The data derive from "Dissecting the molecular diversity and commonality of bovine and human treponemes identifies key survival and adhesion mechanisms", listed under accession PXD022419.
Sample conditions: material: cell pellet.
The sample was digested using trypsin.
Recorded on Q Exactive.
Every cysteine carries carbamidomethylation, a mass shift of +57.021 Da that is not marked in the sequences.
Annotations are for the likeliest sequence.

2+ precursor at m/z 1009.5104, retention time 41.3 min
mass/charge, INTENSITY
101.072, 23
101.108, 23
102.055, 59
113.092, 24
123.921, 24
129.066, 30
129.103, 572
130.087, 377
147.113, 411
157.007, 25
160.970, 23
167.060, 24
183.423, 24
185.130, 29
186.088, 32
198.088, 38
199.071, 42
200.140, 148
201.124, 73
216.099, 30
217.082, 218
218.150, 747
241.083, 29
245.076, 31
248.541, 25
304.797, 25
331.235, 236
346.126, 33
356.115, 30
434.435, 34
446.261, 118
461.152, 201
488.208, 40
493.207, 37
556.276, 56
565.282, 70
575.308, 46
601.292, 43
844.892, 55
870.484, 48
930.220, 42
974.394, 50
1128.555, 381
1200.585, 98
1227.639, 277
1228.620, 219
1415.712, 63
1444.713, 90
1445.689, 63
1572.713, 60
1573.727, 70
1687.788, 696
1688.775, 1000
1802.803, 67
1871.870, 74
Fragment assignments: 101.072 (a2), 101.108 (immonium K), 102.055 (immonium E), 129.066 (b2), 129.103 (y1-H2O), 130.087 (y1-NH3), 147.113 (y1), 185.130 (int IA), 186.088 (int GQ), 198.088 (b3-H2O), 199.071 (int SE-H2O), 200.140 (y2-H2O), 201.124 (y2-NH3), 216.099 (b3), 217.082 (int SE), 218.150 (y2), 245.076 (int ED), 331.235 (y3), 346.126 (int SEE), 446.261 (y4), 461.152 (int SEED), 488.208 (b6), 556.276 (b11-NH3^2), 575.308 (y5), 601.292 (b7), 870.484 (b9), 1128.555 (b11), 1227.639 (b12), 1687.788 (b16), 1871.870 (b18)
Top candidate: AGSSGQLLREEVSEEDIAK
Probability: 99%
Close rivals: n/a
Intensity explained: 69% | Bond coverage: 12 of 18 | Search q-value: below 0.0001 | Source protein: Chaperone protein ClpB (clpB, A0AA87TF51) | Precursor neutral mass: 2017.006 Da | Residues whose order the peaks leave open: A1-G2, S4-Q6, L8-R9, S13-E14